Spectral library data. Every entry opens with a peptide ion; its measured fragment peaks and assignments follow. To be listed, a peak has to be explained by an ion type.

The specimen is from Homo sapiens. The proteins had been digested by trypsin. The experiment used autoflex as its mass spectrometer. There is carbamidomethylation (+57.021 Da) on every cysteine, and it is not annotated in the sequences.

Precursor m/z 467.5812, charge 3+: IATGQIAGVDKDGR
	185.126 5 b2
	232.137 5 y2
	287.132 7 y5-NH3++
	299.167 11 internal GQI
	325.180 7 b4-H2O
	400.208 7 y8-H2O++
	465.754 6 y9++
	558.290 14 y11++
	590.284 13 y5
	608.825 7 y12++
	635.330 9 y13-H2O++
	644.332 14 y13++
	671.338 6 y6-H2O
	689.362 13 y6
	746.379 72 y7
	817.412 100 y8
	930.495 17 y9
	1115.570 5 y11
How sure: confident